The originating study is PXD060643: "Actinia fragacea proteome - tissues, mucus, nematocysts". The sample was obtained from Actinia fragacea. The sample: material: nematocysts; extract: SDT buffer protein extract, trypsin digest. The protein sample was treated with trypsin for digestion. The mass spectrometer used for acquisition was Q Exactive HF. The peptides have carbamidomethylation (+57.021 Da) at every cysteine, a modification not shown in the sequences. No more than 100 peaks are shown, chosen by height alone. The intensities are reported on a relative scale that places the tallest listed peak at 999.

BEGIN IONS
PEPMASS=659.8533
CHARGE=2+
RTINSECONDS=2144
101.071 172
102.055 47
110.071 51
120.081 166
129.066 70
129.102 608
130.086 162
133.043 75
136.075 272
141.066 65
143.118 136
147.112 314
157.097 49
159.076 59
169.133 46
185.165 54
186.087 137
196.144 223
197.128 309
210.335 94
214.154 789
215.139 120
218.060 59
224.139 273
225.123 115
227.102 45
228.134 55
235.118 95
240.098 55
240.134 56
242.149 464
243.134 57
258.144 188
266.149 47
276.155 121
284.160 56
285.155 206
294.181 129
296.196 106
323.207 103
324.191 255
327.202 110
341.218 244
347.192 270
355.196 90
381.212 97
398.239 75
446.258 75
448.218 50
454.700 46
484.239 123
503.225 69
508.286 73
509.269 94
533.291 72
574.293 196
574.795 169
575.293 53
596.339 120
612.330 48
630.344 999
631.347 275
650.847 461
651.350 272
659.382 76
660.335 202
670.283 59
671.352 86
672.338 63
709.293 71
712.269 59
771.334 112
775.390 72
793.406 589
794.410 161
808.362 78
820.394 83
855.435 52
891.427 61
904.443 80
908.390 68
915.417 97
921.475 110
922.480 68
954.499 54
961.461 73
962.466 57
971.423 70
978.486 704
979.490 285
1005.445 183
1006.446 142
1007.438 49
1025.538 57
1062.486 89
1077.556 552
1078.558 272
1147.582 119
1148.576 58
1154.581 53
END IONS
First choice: QLVGQYPSVAEK
Confidence: high, 99%
Formula: C59H95N15O19
Calculated mass: 1317.6929 Da
Precursor error: -0.6 ppm
Neutral mass: 1317.692 Da
Order not fixed by the main ion series: Q1-L2
Peak assignments:
  147.112 y1
  276.155 y2
  347.192 y3
  446.258 y4
  533.291 y5
  630.344 y6
  793.406 y7
  978.486 y9
  1077.556 y10
  242.149 b2
  341.218 b3
  398.239 b4
  129.102 y1-H2O
  130.086 y1-NH3
  258.144 y2-H2O
  612.330 y6-H2O
  775.390 y7-H2O
  904.443 y8-NH3
  961.461 y9-NH3
  224.139 b2-H2O
  225.123 b2-NH3
  323.207 b3-H2O
  324.191 b3-NH3
  381.212 b4-NH3
  508.286 b5-H2O
  509.269 b5-NH3
  671.352 b6-H2O
  672.338 b6-NH3
  855.435 b8-H2O
  954.499 b9-H2O
  1025.538 b10-H2O
  1154.581 b11-H2O
  101.071 a1
  214.154 a2
  650.847 prec-H2O++
  157.097 internal-VG
  186.087 internal-GQ
  266.149 internal-PSV-H2O
  284.160 internal-PSV
  285.155 internal-VGQ
  355.196 internal-PSVA
  448.218 internal-VGQY
  484.239 internal-PSVAE
  102.055 imm(E)
  136.075 imm(Y)
  631.347 y6 M+1
  651.350 prec-H2O++ M+1
  794.410 y7 M+1
  962.466 y9-NH3 M+1
  979.490 y9 M+1
  1078.558 y10 M+1